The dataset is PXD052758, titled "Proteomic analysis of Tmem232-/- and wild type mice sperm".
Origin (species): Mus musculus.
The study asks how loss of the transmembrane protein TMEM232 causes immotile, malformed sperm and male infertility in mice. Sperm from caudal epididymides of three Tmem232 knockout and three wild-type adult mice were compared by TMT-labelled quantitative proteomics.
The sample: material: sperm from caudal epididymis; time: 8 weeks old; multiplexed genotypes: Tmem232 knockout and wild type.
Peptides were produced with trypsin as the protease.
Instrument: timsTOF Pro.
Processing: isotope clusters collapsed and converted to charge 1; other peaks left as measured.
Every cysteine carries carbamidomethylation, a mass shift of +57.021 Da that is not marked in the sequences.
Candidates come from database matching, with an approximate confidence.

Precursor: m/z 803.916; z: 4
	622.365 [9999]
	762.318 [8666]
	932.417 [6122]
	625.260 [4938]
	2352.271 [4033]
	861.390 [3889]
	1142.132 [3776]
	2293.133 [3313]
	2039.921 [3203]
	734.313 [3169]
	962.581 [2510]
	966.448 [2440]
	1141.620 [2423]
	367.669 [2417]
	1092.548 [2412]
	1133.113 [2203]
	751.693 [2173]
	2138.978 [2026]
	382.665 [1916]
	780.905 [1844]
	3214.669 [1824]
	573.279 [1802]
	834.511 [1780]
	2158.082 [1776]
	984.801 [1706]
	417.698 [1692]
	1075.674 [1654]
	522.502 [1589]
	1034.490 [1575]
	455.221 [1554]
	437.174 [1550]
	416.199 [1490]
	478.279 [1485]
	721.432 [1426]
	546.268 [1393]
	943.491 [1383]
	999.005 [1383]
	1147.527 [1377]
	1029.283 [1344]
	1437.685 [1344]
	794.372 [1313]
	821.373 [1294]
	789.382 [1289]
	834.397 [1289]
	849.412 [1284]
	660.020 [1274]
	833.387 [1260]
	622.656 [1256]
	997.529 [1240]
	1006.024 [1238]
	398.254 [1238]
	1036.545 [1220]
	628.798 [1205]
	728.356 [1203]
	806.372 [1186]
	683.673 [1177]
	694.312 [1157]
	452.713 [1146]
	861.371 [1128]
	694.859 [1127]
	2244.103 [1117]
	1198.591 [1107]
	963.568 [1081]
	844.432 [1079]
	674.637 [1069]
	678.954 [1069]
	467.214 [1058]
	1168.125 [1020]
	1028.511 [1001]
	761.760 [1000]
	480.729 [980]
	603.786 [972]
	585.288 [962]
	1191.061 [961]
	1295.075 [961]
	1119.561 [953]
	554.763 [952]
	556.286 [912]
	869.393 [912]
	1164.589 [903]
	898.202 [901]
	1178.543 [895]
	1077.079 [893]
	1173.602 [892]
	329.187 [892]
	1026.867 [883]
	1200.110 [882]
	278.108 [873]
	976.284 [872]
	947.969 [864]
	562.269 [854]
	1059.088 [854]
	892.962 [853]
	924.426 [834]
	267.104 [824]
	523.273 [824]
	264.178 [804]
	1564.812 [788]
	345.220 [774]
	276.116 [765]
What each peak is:
622.365,y5
721.432,y6
834.511,y7
962.581,y8
1075.674,y9
2352.271,y20
625.260,b6
762.318,b7
861.390,b8
932.417,b9
1168.125,y20-NH3^2
821.373,b15-H2O^2
833.387,a8
478.279,HVLQ internal
834.397,a8+i
Matches:
#1 HGIDSDHVAPLEDSWLEHVLQLVPQHLK, 90%
Chemical formula: C145H222N40O43 | Backbone bonds with an ion: 9 of 27 | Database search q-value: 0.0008 | From protein: Dynein axonemal heavy chain 7 (Dnah7c, A0A087WR13) | Taxon: Mus musculus | Measured neutral mass: 3211.635 Da | Stretches of unproven order: H1-D6, P10-V19, P24-K28